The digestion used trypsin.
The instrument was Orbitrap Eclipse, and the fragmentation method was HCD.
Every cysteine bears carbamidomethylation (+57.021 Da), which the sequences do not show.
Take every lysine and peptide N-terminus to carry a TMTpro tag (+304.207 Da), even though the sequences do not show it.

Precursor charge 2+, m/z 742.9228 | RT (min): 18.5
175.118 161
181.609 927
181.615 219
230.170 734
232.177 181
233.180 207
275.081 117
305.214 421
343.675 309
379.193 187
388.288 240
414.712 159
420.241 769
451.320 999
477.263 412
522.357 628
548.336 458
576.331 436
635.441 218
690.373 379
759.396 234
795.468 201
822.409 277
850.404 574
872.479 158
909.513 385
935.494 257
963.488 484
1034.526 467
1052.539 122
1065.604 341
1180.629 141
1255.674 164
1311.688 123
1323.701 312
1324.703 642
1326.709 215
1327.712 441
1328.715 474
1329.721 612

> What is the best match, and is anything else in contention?
DGVNCLAK
Match confidence: 0.99

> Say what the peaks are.
mz,ion
275.08,internal NC
305.21,tag ion
420.24,b1
451.32,y1
477.26,b2
522.36,y2
548.34,a3
576.33,b3
635.44,y3
690.37,b4
795.47,y4
822.41,a5
850.40,b5
909.51,y5
935.49,a6
963.49,b6
1034.53,b7
1065.60,y7

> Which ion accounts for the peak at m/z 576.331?
What appears at m/z 576.331 is b3, namely the first 3 residues (DGV), charge 1+.

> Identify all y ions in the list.
y1, y2, y3, y4, y5 and y7.